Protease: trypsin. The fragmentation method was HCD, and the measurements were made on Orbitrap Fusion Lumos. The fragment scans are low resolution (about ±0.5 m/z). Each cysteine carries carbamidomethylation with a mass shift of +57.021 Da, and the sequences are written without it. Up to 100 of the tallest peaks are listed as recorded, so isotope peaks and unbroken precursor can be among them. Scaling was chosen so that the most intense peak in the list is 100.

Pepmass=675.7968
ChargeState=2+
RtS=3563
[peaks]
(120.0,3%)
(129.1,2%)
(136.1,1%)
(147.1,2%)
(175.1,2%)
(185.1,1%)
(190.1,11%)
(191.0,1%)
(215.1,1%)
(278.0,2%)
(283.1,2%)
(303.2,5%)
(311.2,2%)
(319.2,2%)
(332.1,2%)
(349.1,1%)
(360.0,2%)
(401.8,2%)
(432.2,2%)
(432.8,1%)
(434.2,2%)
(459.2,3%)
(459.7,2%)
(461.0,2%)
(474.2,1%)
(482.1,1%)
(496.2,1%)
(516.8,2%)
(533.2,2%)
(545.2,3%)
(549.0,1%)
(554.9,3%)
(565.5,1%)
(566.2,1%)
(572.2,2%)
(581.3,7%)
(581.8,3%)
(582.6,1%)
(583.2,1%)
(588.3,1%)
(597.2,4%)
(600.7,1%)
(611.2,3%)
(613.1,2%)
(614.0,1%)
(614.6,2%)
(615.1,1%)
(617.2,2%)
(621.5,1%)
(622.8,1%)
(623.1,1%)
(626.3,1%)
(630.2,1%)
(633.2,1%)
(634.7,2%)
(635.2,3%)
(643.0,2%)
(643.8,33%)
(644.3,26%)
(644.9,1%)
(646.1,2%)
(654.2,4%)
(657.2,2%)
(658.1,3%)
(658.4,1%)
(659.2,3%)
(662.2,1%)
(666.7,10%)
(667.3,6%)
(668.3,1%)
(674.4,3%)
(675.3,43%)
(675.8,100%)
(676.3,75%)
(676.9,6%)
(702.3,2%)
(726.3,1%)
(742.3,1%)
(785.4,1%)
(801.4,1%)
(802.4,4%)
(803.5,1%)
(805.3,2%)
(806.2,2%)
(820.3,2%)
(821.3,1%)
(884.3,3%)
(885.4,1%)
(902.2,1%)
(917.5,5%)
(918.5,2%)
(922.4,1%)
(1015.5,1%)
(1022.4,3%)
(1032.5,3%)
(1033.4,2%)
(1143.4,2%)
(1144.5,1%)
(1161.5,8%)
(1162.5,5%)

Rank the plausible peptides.
(ac)-M(ox)EDDQELERK (near certain)

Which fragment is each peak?
129.1 y1-H2O, 147.1 y1, 190.1 b1, 303.2 y2, 319.2 b2, 432.2 y3, 434.2 b3, 459.2 y7^2, 545.2 y4, 581.3 y9^2, 659.2 b5-H2O, 666.7 precursor-H2O^2, 785.4 y6-NH3, 802.4 y6, 803.5 y6+i, 917.5 y7, 918.5 y7+i, 1015.5 y8-NH3, 1032.5 y8, 1033.4 y8+i, 1161.5 y9, 1162.5 y9+i

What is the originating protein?
DNA-directed RNA polymerases I and III subunit RPAC2 (Polr1d, P97304), residues 1 to 10.